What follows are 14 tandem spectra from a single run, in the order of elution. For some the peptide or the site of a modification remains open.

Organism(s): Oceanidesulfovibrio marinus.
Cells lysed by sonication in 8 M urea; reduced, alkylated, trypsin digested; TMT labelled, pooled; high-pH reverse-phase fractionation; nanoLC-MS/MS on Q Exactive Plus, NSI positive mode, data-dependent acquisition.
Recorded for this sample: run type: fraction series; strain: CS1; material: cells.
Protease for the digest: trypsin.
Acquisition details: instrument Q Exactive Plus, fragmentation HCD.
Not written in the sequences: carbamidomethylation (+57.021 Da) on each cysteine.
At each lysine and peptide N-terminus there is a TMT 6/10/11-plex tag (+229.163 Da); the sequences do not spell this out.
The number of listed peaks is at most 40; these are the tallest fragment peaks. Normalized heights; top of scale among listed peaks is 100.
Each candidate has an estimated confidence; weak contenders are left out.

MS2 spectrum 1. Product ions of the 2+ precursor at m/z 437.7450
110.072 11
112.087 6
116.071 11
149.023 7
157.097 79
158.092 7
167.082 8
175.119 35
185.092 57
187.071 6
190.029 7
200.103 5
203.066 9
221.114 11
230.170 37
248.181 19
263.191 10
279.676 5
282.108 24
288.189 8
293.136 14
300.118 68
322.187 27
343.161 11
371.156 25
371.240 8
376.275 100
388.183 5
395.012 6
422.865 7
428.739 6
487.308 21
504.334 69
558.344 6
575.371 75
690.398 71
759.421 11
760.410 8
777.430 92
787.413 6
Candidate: unknown

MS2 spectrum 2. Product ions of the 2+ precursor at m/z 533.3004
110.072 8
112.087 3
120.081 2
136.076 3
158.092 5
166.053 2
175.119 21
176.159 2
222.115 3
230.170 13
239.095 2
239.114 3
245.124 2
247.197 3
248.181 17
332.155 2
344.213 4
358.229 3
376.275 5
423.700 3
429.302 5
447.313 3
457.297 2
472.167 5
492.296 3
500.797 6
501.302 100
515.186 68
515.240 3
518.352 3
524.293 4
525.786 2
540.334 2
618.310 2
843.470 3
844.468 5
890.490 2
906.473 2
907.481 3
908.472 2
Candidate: QVM[Oxidation]ISSR
Confidence: 0.35
Annotated peaks:
175.119 y1
358.229 b1
457.297 b2
158.092 y1-17
245.124 y2-17
332.155 y3-17
540.334 b3-64
429.302 a2
501.302 precursor-64^2+
524.293 precursor-18^2+
112.087 imm. R-17
230.170 intact tag

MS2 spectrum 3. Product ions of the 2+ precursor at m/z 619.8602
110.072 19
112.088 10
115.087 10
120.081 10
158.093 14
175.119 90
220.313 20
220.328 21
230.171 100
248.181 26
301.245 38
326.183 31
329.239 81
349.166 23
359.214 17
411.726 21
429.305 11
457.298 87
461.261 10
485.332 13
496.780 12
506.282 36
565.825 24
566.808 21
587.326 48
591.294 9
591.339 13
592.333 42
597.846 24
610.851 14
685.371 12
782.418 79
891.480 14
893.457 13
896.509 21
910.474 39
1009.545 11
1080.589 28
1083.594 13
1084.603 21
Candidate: VQPPSGTPAR
Confidence: 0.70
Annotated peaks:
175.119 y1
685.371 y7
782.418 y8
910.474 y9
329.239 b1
457.298 b2
896.509 b7
158.093 y1-17
326.183 y3-17
893.457 y9-17
301.245 a1
429.305 a2
610.851 precursor-18^2+
112.088 imm. R-17
230.171 intact tag

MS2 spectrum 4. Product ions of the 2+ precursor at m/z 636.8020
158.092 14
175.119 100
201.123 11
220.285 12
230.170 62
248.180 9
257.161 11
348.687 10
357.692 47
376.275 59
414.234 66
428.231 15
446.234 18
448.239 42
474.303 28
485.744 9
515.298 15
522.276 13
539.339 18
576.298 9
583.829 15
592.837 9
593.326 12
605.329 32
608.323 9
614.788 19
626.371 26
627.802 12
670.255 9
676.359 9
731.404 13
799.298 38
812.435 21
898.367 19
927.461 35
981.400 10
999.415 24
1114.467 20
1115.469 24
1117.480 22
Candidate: not identified

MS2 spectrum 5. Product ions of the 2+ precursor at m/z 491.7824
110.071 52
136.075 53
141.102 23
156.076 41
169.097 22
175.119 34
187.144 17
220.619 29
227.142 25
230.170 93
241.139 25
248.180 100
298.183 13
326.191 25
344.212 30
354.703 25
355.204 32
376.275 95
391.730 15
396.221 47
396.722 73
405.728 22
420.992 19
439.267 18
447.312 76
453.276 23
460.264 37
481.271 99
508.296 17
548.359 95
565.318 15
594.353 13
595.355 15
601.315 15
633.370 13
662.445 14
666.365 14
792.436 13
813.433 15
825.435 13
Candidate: no reliable match

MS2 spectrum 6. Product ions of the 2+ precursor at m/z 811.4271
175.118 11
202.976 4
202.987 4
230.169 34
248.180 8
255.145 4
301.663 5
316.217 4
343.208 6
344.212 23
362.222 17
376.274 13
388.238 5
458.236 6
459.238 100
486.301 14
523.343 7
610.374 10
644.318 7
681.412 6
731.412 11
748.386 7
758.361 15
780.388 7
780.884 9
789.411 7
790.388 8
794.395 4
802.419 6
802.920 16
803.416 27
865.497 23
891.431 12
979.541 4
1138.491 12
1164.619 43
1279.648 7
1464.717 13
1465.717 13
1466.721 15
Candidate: GTLTEPGTNSPYR
Confidence: 0.65
Annotated peaks:
175.118 y1
891.431 y8
388.238 b2
731.412 b5
802.419 precursor-18^2+
230.169 intact tag
Apparently also in the isolation window: NDGQNPSASFK (2+, m/z 811.93): y1 376.274, b2 459.238, y2 523.343, y3 610.374, b4 644.318, y4 681.412, b5 758.361, y6 865.497, y7 979.541, y9 1164.619, y10 1279.648

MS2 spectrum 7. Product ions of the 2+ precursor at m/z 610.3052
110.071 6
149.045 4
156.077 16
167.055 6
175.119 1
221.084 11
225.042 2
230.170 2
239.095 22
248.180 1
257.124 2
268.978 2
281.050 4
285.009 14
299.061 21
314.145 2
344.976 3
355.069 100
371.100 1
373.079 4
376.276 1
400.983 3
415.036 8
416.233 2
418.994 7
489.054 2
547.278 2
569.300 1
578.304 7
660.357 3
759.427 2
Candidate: no peptide assigned

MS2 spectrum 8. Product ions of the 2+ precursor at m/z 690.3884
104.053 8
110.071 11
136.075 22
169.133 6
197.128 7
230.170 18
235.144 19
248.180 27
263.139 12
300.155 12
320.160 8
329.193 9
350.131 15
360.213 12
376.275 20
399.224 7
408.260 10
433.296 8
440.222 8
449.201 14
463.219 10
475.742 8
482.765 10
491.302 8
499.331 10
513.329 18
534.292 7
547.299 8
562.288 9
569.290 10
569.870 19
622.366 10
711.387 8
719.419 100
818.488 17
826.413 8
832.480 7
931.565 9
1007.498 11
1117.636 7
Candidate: no confident match

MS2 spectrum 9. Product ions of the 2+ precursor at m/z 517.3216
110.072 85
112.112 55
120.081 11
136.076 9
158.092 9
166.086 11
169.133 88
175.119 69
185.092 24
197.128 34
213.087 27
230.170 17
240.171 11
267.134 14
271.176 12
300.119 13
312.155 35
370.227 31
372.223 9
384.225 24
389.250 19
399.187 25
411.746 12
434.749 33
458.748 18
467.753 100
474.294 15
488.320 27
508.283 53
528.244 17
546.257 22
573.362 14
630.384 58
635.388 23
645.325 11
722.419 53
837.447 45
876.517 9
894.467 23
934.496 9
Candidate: QGLAFLR
Confidence: 0.40
Annotated peaks:
175.119 y1
158.092 y1-17
271.176 y2-17
120.081 imm. F
230.170 intact tag

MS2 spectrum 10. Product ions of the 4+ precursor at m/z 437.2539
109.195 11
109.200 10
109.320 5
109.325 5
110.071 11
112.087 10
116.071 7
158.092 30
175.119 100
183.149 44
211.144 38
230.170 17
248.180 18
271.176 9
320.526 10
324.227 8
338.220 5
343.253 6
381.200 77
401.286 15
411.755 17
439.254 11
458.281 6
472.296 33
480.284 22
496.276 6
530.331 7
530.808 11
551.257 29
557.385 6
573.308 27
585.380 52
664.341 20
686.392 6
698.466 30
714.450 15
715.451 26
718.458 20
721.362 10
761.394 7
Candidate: unassigned

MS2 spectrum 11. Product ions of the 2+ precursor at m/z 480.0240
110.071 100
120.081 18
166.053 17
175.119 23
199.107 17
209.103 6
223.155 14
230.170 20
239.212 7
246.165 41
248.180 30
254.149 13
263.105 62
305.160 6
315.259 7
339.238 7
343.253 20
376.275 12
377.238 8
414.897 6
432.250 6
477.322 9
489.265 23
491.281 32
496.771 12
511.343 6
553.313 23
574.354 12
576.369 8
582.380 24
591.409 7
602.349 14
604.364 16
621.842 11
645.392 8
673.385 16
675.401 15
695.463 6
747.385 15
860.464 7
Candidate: unidentified

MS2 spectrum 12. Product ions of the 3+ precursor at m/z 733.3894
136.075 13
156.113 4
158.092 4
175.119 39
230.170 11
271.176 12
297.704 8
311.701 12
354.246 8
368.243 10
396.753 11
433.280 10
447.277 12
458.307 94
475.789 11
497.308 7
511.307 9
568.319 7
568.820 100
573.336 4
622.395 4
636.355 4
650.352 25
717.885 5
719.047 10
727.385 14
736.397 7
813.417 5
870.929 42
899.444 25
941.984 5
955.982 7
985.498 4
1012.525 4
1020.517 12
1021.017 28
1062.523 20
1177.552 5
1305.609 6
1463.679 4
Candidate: unidentified

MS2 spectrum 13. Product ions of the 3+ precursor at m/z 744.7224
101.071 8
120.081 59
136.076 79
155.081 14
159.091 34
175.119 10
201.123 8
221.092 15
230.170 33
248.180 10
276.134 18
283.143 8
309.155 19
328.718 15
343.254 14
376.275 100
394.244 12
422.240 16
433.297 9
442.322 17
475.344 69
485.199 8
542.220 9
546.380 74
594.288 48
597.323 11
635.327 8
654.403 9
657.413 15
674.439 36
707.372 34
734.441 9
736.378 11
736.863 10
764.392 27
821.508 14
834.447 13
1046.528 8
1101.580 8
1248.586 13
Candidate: no reliable match

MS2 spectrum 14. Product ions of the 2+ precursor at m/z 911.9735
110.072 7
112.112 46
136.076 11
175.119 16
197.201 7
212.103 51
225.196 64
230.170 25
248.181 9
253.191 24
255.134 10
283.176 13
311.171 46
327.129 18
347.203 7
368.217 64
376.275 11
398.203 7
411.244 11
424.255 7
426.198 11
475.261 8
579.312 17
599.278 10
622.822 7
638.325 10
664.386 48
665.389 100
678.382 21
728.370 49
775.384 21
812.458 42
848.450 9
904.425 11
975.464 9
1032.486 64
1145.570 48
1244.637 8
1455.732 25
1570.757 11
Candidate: unknown